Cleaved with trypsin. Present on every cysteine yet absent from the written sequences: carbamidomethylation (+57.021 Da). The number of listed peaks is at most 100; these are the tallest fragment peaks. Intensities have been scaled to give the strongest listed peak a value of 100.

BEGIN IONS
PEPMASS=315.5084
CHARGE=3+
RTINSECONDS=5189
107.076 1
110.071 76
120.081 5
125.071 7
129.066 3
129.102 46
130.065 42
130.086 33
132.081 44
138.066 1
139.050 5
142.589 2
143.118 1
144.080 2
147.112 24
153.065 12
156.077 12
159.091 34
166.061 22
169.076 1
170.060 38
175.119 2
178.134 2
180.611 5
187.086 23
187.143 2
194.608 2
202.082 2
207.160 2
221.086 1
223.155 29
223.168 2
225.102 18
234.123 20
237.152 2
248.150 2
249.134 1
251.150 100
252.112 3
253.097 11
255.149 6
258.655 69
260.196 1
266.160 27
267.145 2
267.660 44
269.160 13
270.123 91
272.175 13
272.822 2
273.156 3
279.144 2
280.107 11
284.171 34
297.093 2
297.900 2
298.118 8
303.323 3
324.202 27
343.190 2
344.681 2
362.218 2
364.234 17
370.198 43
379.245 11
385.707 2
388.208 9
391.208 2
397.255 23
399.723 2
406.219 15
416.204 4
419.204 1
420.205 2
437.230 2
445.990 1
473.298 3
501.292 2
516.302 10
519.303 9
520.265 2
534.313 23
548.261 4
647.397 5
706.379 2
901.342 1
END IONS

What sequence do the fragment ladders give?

The 3+ precursor at m/z 315.5084 corresponds to a neutral mass of 943.503 Da.

The y-ion series, read from the C-terminus, with a start of 19.018 (water plus a proton):
y1 147.112: +128.094 = K
y2 284.171: +137.059 = H
y3 397.255: +113.084 = L/I
y4 534.313: +137.058 = H
y5 647.397: +113.084 = L/I
The last y ion falls 297.11 short of MH+, which corresponds to an unread stretch

b ions: N-terminus first, starting mass one proton (1.007):
b? 298.118: +297.111 = an unread stretch
b? 548.261: +250.143 = a gap, perhaps H + L/I
MH+ - H2O - last b ion: 378.24 = an unread stretch

These steps get as far as [297.111]LHLHK, leaving the gaps open. L stands for leucine or isoleucine, which have the same mass.

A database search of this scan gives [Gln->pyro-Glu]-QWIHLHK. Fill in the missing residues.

297.111 Da is [Gln->pyro-Glu]-QW, whose residues add up to 297.111.
The whole peptide comes to 943.503 Da, against 943.503 measured.

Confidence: 0.99
Marked peaks: 147.112 = y_1, 284.171 = y_2, 142.589 = y_2 2+, 397.255 = y_3, 534.313 = y_4, 267.660 = y_4 2+, 647.397 = y_5, 324.202 = y_5 2+, 298.118 = b_2, 548.261 = b_4, 129.102 = y_1-H2O, 130.086 = y_1-NH3, 266.160 = y_2-H2O, 267.145 = y_2-NH3, 379.245 = y_3-H2O, 516.302 = y_4-H2O, 280.107 = b_2-H2O, 270.123 = a_2, 520.265 = a_4, 364.234 = internal-IHL, 388.208 = internal-HLH, 437.230 = internal-WIH, 501.292 = internal-IHLH, 110.071 = Imm-H, 159.091 = Imm-W